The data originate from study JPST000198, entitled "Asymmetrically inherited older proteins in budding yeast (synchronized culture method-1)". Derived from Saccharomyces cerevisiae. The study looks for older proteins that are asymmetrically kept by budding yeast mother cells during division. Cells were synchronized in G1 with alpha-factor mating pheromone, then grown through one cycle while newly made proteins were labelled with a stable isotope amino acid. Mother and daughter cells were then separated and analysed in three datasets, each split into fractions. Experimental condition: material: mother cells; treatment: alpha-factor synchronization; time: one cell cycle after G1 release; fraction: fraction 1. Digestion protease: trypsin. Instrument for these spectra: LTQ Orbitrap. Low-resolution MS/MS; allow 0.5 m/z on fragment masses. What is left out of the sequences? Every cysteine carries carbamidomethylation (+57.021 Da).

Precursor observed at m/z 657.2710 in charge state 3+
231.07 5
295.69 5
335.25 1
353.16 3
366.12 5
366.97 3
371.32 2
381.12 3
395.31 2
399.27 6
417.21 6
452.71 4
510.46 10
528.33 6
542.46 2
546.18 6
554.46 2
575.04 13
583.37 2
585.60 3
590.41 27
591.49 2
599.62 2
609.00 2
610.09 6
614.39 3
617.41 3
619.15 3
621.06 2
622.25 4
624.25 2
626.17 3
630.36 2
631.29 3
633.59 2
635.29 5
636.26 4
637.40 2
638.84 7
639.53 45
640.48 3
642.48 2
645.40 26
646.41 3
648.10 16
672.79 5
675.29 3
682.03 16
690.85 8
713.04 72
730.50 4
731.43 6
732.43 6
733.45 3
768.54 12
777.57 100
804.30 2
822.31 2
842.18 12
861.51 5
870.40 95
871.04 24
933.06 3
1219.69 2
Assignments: y6 590.41, y6(2+) 295.69, y9(2+) 452.71, y10(2+) 510.46, y11(2+) 575.04, y12(2+) 639.53, y13(2+) 713.04, y14(2+) 777.57, y15(2+) 842.18, y16(2+) 870.40, b2 231.07, b4 417.21, b5 546.18, b7 822.31, b12(2+) 690.85, y14-H2O(2+) 768.54, b6-H2O 675.29, b7-H2O 804.30, b12-H2O(2+) 682.03, y6+i 591.49
Sequences that fit:
  DDGEEFEEDDKAPSMGAK, 0.99
PTMs: none
Calculated mass: 1968.7895 Da
Bond coverage: 9 of 17
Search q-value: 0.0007
Source protein: Putative proline--tRNA ligase YHR020W (YHR020W, P38708)
Location: 637-654
Protein's organism: Saccharomyces cerevisiae
Precursor neutral mass: 1968.791 Da
Order not shown by the fragments: D10-A12, P13-K18